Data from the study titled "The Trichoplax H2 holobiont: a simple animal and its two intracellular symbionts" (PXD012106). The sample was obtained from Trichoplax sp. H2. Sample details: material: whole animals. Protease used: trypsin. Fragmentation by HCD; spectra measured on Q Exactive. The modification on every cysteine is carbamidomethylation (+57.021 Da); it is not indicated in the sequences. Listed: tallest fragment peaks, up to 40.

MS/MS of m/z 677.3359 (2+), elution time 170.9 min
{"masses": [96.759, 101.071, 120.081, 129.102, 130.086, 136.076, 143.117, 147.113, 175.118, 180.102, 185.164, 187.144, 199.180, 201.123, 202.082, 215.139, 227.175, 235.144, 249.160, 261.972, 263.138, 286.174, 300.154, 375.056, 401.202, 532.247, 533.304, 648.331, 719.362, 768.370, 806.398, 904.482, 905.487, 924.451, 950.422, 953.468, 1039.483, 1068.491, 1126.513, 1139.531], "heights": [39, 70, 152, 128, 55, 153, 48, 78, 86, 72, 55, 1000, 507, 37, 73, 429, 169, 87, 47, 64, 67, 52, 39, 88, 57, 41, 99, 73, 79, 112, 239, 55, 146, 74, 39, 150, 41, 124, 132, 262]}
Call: TLADFSADSSAIR [almost certain, 99%]
PTMs: none; Precursor mass error: +0.0 ppm; Intensity explained: 53%; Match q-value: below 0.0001; Protein match: Peptidase M3A/M3B catalytic domain-containing protein (TRIADDRAFT_22587, B3RQH1); Precursor neutral mass: 1352.657 Da; Stretches of unproven order: T1-L2, S9-I12
Peak annotations:
187.144	a2
215.139	b2
1139.531	y11
806.398	y8
120.081	immonium F
953.468	y9
1068.491	y10
533.304	y5
175.118	y1
719.362	y7
648.331	y6
401.202	b4
286.174	b3
300.154	int. LAD